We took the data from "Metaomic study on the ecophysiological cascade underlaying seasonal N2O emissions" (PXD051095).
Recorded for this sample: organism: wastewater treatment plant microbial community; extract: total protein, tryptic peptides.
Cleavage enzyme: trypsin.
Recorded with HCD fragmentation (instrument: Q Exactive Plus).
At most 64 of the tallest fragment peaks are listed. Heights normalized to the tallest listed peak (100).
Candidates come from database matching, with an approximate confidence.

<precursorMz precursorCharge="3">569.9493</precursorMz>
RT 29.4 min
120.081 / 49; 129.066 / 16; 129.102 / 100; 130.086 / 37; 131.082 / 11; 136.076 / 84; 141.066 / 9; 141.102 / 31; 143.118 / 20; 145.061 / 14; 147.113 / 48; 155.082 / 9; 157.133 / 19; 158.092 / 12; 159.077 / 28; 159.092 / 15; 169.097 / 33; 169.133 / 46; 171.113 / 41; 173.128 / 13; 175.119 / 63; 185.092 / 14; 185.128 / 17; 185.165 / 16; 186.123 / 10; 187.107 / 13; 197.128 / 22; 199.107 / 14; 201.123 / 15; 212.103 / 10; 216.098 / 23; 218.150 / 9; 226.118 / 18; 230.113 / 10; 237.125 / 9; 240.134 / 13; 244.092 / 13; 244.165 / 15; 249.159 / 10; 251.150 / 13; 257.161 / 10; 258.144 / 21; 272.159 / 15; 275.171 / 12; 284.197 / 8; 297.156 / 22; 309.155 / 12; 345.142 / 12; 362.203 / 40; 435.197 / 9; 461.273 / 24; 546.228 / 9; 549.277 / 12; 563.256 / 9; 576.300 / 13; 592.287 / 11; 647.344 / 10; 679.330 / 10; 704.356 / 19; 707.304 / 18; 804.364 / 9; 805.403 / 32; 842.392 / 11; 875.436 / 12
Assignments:
- 147.113: y1
- 275.171: y2
- 362.203: y3
- 461.273: y4
- 576.300: y5
- 647.344: y6
- 704.356: y7
- 805.403: y8
- 145.061: b2
- 592.287: b5
- 707.304: b6
- 804.364: b7
- 129.102: y1-H2O
- 130.086: y1-NH3
- 257.161: y2-H2O
- 258.144: y2-NH3
- 212.103: internal TGA-H2O
- 230.113: internal TGA
- 244.092: internal GAD
- 345.142: internal TGAD
- 435.197: internal YRD
- 563.256: internal QYRD
- 136.076: imm. Y
Best hit: GSQYRDPVTGADVSQK (confidence 99%)
Mods: none
Cleavages seen: 12 of 15
Observed mass: 1706.826 Da